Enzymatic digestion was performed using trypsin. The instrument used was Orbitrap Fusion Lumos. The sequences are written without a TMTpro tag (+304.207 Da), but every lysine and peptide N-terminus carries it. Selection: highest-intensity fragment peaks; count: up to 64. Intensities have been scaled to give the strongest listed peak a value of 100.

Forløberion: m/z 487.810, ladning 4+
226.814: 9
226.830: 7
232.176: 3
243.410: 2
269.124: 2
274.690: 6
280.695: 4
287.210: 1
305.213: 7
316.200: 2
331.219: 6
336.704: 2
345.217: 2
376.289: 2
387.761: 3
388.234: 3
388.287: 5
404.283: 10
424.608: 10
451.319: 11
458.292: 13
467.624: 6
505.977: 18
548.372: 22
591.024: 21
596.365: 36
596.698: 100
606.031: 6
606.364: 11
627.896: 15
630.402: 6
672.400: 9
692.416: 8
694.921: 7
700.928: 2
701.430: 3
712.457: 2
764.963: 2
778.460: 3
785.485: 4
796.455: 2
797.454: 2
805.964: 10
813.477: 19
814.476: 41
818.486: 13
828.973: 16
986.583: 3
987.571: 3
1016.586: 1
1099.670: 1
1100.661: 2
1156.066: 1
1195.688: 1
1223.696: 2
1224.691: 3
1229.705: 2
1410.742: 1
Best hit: VREILSLREPK, 99%
Elemental formula: C75[13C]14H156N20[15N]4O23
Calculated monoisotopic mass: 1947.2126 Da
Intensity explained: 27%
Residues whose order the peaks leave open: I4-S6, L7-R8
Peaks accounted for:
- y(2), 548.372
- b(8)-NH3(2+), 627.896
- y(1), 451.319
- b(1), 404.283
- b(8)(3+), 424.608
- b(3)-NH3, 672.400
- b(9)-NH3(2+), 692.416
- intact tag, 305.213
- y(9)(2+), 694.921
- y(2)(2+), 274.690
- b(9)(3+), 467.624
- y(8)(2+), 630.402
- b(2)(2+), 280.695
- b(4)-NH3, 785.485
- b(9)(2+) isotope, 701.430
- b(9)(2+), 700.928
- a(1), 376.289
- b(3)-NH3(2+), 336.704
- b(3)(2+), 345.217
- y(5)(3+), 316.200